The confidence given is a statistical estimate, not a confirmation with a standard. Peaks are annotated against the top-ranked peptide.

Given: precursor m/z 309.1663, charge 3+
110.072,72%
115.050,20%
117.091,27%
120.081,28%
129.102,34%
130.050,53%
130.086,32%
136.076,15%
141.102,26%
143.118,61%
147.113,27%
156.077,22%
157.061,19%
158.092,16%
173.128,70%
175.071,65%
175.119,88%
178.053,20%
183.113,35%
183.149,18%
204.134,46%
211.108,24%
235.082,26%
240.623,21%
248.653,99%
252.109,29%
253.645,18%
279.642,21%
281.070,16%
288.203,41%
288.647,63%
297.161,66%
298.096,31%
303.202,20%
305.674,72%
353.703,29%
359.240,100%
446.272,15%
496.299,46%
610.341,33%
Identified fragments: {"y1 +R": 175.119, "y2 +L": 288.203, "y3 +A": 359.240, "y4 +H": 496.299, "y4^2": 248.653, "y5 +N": 610.341, "y5^2": 305.674, "y1-NH3": 158.092, "y5-NH3^2": 297.161, "y6-NH3^2": 353.703, "a2": 175.071, "internal-NH": 252.109, "immonium H": 110.072}
Assignment: DSLNHALR
Probability: 99%
Alternatives: none in contention
Monoisotopic mass: 924.4777 Da | Error: -0.7 ppm | Cleavages seen: 5 of 7 | Neutral mass: 924.477 Da | Stretches of unproven order: D1-L3

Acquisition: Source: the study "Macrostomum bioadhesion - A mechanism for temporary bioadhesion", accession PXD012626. The origin of the sample is Macrostomum lignano. Experimental condition: strain: DV1; material: adhesive footprints. The digestion used trypsin. Acquisition: HCD on Q Exactive.